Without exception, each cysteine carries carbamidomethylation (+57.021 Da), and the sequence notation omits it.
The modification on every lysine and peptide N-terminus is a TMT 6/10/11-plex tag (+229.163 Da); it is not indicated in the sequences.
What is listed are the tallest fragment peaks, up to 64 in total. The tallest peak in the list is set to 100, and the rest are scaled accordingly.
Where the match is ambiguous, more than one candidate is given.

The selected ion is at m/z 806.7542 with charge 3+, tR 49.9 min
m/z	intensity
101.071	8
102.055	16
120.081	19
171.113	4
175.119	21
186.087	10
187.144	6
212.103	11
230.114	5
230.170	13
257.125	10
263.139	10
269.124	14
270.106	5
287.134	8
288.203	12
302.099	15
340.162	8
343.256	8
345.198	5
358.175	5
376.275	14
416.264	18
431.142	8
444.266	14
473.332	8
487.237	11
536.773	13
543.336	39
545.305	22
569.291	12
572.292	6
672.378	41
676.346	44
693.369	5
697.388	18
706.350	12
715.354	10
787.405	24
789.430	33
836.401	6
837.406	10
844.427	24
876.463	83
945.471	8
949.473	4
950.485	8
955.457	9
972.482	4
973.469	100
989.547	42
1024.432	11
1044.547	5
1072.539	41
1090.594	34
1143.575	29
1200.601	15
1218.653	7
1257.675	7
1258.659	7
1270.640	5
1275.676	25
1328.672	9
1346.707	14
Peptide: DVVEN[+0.9840]GEVAGQTLSLMEQLR
P(correct): 99%
PTMs: deamidation on N5
Chemical formula: C99[13C]4H173N26[15N]O37S
Theoretical neutral mass: 2417.2311 Da
Precursor mass error: +4.0 ppm
Measured neutral mass: 2417.241 Da
Labelled peaks: Imm-Q (101.071), Imm-E (102.055), internal VA (171.113), y(1) (175.119), internal GQ (186.087), internal QT-H2O (212.103), internal QT (230.114), intact tag (230.170), internal AGQ (257.125), internal GQT-H2O (269.124), internal GQT (287.134), y(2) (288.203), internal EN[+0.9840]G (302.099), b(1) (345.198), internal AGQT (358.175), y(3) (416.264), internal EN[+0.9840]GE (431.142), b(2) (444.266), b(3) (543.336), y(4) (545.305), b(4) (672.378), y(5) (676.346), b(5) (787.405), y(6) (789.430), b(6) (844.427), y(7) (876.463), a(7) (945.471), b(7)-H2O (955.457), b(7) (973.469), y(8) (989.547), a(8) (1044.547), b(8) (1072.539), y(9) (1090.594), b(9) (1143.575), b(10) (1200.601), y(10) (1218.653), y(11)-H2O (1257.675), y(11)-NH3 (1258.659), y(11) (1275.676), y(12) (1346.707)

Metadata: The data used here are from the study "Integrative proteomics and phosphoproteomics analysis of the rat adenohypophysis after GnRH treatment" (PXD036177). Species sampled: Rattus norvegicus. The proteins were cleaved with trypsin. Instrument: Q Exactive HF, HCD.